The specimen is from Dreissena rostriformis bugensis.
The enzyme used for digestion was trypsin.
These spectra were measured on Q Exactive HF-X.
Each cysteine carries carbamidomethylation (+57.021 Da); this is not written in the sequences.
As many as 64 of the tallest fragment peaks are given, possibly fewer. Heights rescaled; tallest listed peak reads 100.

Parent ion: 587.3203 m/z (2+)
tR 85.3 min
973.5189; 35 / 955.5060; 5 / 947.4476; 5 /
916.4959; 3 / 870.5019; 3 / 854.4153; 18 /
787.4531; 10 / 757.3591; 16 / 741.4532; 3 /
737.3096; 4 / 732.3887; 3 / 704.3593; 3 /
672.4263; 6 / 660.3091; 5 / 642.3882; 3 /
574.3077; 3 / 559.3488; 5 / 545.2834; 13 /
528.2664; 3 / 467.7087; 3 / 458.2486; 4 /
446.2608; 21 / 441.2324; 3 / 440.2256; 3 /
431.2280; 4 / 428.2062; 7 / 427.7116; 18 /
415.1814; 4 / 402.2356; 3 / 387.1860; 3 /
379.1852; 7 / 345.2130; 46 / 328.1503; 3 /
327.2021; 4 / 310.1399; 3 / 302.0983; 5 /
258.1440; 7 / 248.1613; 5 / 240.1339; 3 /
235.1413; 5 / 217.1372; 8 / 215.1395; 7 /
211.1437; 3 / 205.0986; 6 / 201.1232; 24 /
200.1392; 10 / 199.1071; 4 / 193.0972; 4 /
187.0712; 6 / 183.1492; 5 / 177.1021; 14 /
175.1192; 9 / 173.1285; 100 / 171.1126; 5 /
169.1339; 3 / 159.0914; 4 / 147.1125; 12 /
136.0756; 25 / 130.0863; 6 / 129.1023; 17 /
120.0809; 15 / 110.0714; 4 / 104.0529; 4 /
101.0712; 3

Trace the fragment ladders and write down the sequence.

Precursor (2+) at m/z 587.3203: neutral mass 1172.626 Da.

y ladder, starting at 19.018 for water plus a proton, read from the C-terminus:
y1 147.1125: +128.0947 = K
y2 248.1613: +101.0488 = T
y3 345.2130: +97.0517 = P
y4 446.2608: +101.0478 = T
y5 559.3488: +113.0880 = L/I
y6 672.4263: +113.0775 = L/I
y7 787.4531: +115.0268 = D
y8 916.4959: +129.0428 = E
y9 973.5189: +57.0230 = G
Subtracting the last y ion from MH+: 200.11 = perhaps L/I + S, or T + V (order unknown)

The b series goes from the N-terminus, and its starting value is a proton (1.007):
b2 201.1232: +200.1159 = perhaps L/I + S, or T + V (order unknown)
b3 258.1440: +57.0208 = G
b4 387.1860: +129.0420 = E

Sequence with mass gaps: <gap 200.1159>GEDLLTPTK. I and L are not distinguished.

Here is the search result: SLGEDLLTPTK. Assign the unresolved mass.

200.1159: SL, 200.116 by calculation
Total: 1172.629 Da calculated, 1172.626 Da from the precursor.

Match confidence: 99%
What each peak is: 173.1285 a2 | 345.2130 y3 | 973.5189 y9 | 201.1232 b2 | 446.2608 y4 | 129.1023 y1-H2O | 147.1125 y1 | 787.4531 y7 | 258.1440 b3 | 215.1395 internal-LT | 130.0863 y1-NH3 | 672.4263 y6 | 187.0712 internal-GE | 248.1613 y2 | 559.3488 y5 | 302.0983 internal-GED | 955.5060 y9-H2O | 171.1126 internal-LG | 327.2021 y3-H2O | 199.1071 internal-TP | 415.1814 internal-LGED | 240.1339 b3-H2O | 916.4959 y8 | 387.1860 b4